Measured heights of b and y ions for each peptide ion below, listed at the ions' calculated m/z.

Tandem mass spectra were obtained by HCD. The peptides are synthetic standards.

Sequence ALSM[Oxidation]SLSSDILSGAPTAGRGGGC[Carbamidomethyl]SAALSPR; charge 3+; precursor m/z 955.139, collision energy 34
```
m/z=1340.145 relInt=4.17 assignment=y28++
m/z=1223.111 relInt=38.89 assignment=y26++
m/z=1179.595 relInt=20.43 assignment=y25++
m/z=1123.053 relInt=100.00 assignment=y24++
m/z=1079.537 relInt=50.39 assignment=y23++
m/z=1036.021 relInt=28.78 assignment=y22++
m/z=1032.489 relInt=5.78 assignment=y11+
m/z=978.508 relInt=44.21 assignment=y21++
m/z=921.966 relInt=61.23 assignment=y20++
m/z=908.403 relInt=2.20 assignment=b9+
m/z=865.424 relInt=64.06 assignment=y19++
m/z=821.908 relInt=31.49 assignment=y18++
m/z=793.397 relInt=9.23 assignment=y17++
m/z=757.878 relInt=42.65 assignment=y16++
m/z=709.352 relInt=2.05 assignment=y15++
m/z=701.394 relInt=2.81 assignment=y7+
m/z=658.828 relInt=3.32 assignment=y14++
m/z=623.309 relInt=5.18 assignment=y13++
m/z=619.312 relInt=2.47 assignment=b6+
m/z=506.228 relInt=6.38 assignment=b5+
m/z=419.196 relInt=4.00 assignment=b4+
m/z=359.204 relInt=4.01 assignment=y3+
m/z=272.166 relInt=11.66 assignment=y5++
m/z=272.160 relInt=11.66 assignment=b3+
m/z=185.128 relInt=11.55 assignment=b2+
m/z=175.119 relInt=7.17 assignment=y1+
```

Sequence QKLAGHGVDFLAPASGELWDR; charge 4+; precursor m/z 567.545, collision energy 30
```
m/z=1166.632 relInt=7.80 assignment=b11+
m/z=1030.495 relInt=25.95 assignment=y9+
m/z=933.442 relInt=32.64 assignment=y8+
m/z=862.405 relInt=77.25 assignment=y7+
m/z=775.373 relInt=47.24 assignment=y6+
m/z=718.352 relInt=21.50 assignment=y5+
m/z=703.383 relInt=20.36 assignment=b14++
m/z=667.864 relInt=6.76 assignment=b13++
m/z=619.338 relInt=100.00 assignment=b12++
m/z=589.309 relInt=55.86 assignment=y4+
m/z=583.819 relInt=49.71 assignment=b11++
m/z=551.270 relInt=5.46 assignment=y10++
m/z=527.277 relInt=52.39 assignment=b10++
m/z=515.751 relInt=79.79 assignment=y9++
m/z=476.225 relInt=67.33 assignment=y3+
m/z=453.743 relInt=8.50 assignment=b9++
m/z=290.146 relInt=11.79 assignment=y2+
m/z=175.119 relInt=38.94 assignment=y1+
```

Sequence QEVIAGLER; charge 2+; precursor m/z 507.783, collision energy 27
```
m/z=886.499 relInt=5.81 assignment=y8+
m/z=757.457 relInt=44.75 assignment=y7+
m/z=658.388 relInt=51.32 assignment=y6+
m/z=545.304 relInt=100.00 assignment=y5+
m/z=541.298 relInt=0.82 assignment=b5+
m/z=474.267 relInt=52.64 assignment=y4+
m/z=470.261 relInt=1.83 assignment=b4+
m/z=417.246 relInt=3.45 assignment=y3+
m/z=379.232 relInt=2.05 assignment=y7++
m/z=357.177 relInt=12.71 assignment=b3+
m/z=329.698 relInt=6.71 assignment=y6++
m/z=304.162 relInt=4.70 assignment=y2+
m/z=273.156 relInt=0.24 assignment=y5++
m/z=258.108 relInt=19.45 assignment=b2+
m/z=175.119 relInt=5.21 assignment=y1+
```

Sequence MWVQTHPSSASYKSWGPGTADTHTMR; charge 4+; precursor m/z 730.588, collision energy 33
```
m/z=1544.727 relInt=10.09 assignment=y14+
m/z=1416.632 relInt=24.65 assignment=y13+
m/z=1329.600 relInt=18.38 assignment=y12+
m/z=1143.521 relInt=100.00 assignment=y11+
m/z=1086.500 relInt=53.76 assignment=y10+
m/z=1068.992 relInt=48.12 assignment=y20++
m/z=989.447 relInt=34.89 assignment=y9+
m/z=932.425 relInt=17.49 assignment=y8+
m/z=880.413 relInt=16.21 assignment=b7+
m/z=868.075 relInt=12.13 assignment=y24+++
m/z=854.399 relInt=14.36 assignment=y15++
m/z=831.378 relInt=29.17 assignment=y7+
m/z=760.341 relInt=33.98 assignment=y6+
m/z=665.304 relInt=12.14 assignment=y12++
m/z=646.302 relInt=20.76 assignment=b5+
m/z=645.314 relInt=70.12 assignment=y5+
m/z=572.264 relInt=32.69 assignment=y11++
m/z=544.266 relInt=54.64 assignment=y4+
m/z=543.753 relInt=35.86 assignment=y10++
m/z=417.195 relInt=12.27 assignment=b3+
m/z=407.207 relInt=15.39 assignment=y3+
m/z=318.127 relInt=68.85 assignment=b2+
m/z=175.119 relInt=64.99 assignment=y1+
```

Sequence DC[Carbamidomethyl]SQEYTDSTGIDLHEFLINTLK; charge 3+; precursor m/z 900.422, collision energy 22
```
m/z=1342.737 relInt=2.87 assignment=y11+
m/z=1212.600 relInt=64.94 assignment=y21++
m/z=1169.084 relInt=24.08 assignment=y20++
m/z=1114.625 relInt=2.14 assignment=y9+
m/z=1105.055 relInt=68.75 assignment=y19++
m/z=1040.533 relInt=100.00 assignment=y18++
m/z=999.336 relInt=2.68 assignment=b8+
m/z=977.567 relInt=2.00 assignment=y8+
m/z=959.002 relInt=76.71 assignment=y17++
m/z=908.478 relInt=31.03 assignment=y16++
m/z=884.309 relInt=6.15 assignment=b7+
m/z=850.965 relInt=19.25 assignment=y15++
m/z=807.448 relInt=9.50 assignment=y14++
m/z=783.261 relInt=13.57 assignment=b6+
m/z=756.925 relInt=14.12 assignment=y13++
m/z=728.414 relInt=2.26 assignment=y12++
m/z=671.872 relInt=13.42 assignment=y11++
m/z=620.198 relInt=38.96 assignment=b5+
m/z=614.358 relInt=5.80 assignment=y10++
m/z=588.372 relInt=2.28 assignment=y5+
m/z=557.816 relInt=2.42 assignment=y9++
m/z=491.155 relInt=18.05 assignment=b4+
m/z=475.287 relInt=2.54 assignment=y4+
m/z=363.097 relInt=12.66 assignment=b3+
m/z=361.245 relInt=1.20 assignment=y3+
m/z=276.065 relInt=59.33 assignment=b2+
m/z=147.113 relInt=1.66 assignment=y1+
```

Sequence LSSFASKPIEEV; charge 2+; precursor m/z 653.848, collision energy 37
```
m/z=1193.605 relInt=6.18 assignment=y11+
m/z=1189.610 relInt=1.01 assignment=b11+
m/z=1106.573 relInt=7.58 assignment=y10+
m/z=1060.567 relInt=2.86 assignment=b10+
m/z=1019.541 relInt=7.98 assignment=y9+
m/z=931.525 relInt=1.90 assignment=b9+
m/z=872.472 relInt=28.34 assignment=y8+
m/z=818.441 relInt=5.04 assignment=b8+
m/z=801.435 relInt=23.18 assignment=y7+
m/z=721.388 relInt=4.47 assignment=b7+
m/z=714.403 relInt=20.95 assignment=y6+
m/z=593.293 relInt=2.01 assignment=b6+
m/z=586.308 relInt=100.00 assignment=y5+
m/z=506.261 relInt=5.63 assignment=b5+
m/z=489.255 relInt=3.34 assignment=y4+
m/z=401.221 relInt=1.86 assignment=y7++
m/z=376.171 relInt=17.09 assignment=y3+
m/z=247.129 relInt=11.05 assignment=y2+
m/z=201.123 relInt=63.96 assignment=b2+
m/z=118.086 relInt=62.55 assignment=y1+
```

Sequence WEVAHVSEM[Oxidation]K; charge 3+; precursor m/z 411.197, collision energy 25
```
m/z=817.387 relInt=10.23 assignment=y7+
m/z=746.350 relInt=9.74 assignment=y6+
m/z=623.294 relInt=6.59 assignment=b5+
m/z=609.291 relInt=34.91 assignment=y5+
m/z=523.253 relInt=100.00 assignment=y9++
m/z=510.223 relInt=50.54 assignment=y4+
m/z=486.235 relInt=1.08 assignment=b4+
m/z=469.722 relInt=0.82 assignment=b8++
m/z=458.731 relInt=45.68 assignment=y8++
m/z=423.191 relInt=3.09 assignment=y3+
m/z=415.198 relInt=1.69 assignment=b3+
m/z=409.197 relInt=36.35 assignment=y7++
m/z=373.679 relInt=35.47 assignment=y6++
m/z=316.129 relInt=9.05 assignment=b2+
m/z=312.150 relInt=4.42 assignment=b5++
m/z=305.149 relInt=4.40 assignment=y5++
m/z=294.148 relInt=22.49 assignment=y2+
m/z=147.113 relInt=8.51 assignment=y1+
```

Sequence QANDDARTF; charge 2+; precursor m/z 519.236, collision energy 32
```
m/z=909.406 relInt=28.74 assignment=y8+
m/z=838.369 relInt=98.19 assignment=y7+
m/z=724.326 relInt=46.34 assignment=y6+
m/z=609.299 relInt=63.96 assignment=y5+
m/z=494.272 relInt=100.00 assignment=y4+
m/z=436.696 relInt=16.20 assignment=b8++
m/z=423.235 relInt=36.13 assignment=y3+
m/z=314.146 relInt=4.40 assignment=b3+
m/z=267.134 relInt=18.24 assignment=y2+
m/z=200.103 relInt=14.56 assignment=b2+
m/z=166.086 relInt=56.20 assignment=y1+
```